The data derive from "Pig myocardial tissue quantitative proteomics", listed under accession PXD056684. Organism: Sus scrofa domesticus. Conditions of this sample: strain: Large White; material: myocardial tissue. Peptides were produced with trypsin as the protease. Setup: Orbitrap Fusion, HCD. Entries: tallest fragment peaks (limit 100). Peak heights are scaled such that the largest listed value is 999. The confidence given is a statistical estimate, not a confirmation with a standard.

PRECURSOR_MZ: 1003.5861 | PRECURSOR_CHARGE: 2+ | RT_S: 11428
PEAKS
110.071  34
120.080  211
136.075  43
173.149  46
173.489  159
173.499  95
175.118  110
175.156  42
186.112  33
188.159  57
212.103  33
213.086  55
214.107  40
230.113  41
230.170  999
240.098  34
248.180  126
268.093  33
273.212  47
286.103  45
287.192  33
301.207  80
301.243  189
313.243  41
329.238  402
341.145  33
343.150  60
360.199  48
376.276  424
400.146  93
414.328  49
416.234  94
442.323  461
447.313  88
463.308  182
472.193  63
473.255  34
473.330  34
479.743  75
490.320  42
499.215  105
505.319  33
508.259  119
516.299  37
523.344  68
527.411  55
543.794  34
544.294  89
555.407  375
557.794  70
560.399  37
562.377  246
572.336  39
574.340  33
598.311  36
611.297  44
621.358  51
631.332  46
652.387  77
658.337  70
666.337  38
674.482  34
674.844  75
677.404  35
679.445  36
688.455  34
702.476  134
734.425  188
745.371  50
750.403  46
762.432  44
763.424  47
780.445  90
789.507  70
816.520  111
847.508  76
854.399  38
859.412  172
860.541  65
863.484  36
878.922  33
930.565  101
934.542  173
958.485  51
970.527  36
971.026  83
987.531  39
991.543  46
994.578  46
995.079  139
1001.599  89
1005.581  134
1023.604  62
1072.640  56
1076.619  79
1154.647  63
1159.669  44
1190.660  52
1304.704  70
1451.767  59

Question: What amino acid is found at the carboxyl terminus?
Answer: Lysine (K).

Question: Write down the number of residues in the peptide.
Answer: It has 15 residues.

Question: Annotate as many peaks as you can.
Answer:
376.276,y1 +K[TMT6plex]
463.308,y2 +S
562.377,y3 +V
677.404,y4 +D
734.425,y5 +G
847.508,y6 +L
934.542,y7 +S
1005.581,y8 +A
1076.619,y9 +A
1190.660,y10 +N
1304.704,y11 +N
1451.767,y12 +F
329.238,b1 +[TMT6plex]-V
442.323,b2 +L
555.407,b3 +L
702.476,b4 +F
816.520,b5 +N
930.565,b6 +N
1001.599,b7 +A
1072.640,b8 +A
1159.669,b9 +S
301.243,a1
414.328,a2
527.411,a3
674.482,a4
994.578,prec-H2O++
995.079,prec-NH3++
212.103,internal AAS-H2O
230.113,internal AAS
120.080,F immonium
230.170,whole tag

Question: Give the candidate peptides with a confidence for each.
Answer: [TMT6plex]-VLLFNNAASLGDVSK[TMT6plex]
ID confidence: 99%

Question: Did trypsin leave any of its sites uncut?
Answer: No site was missed.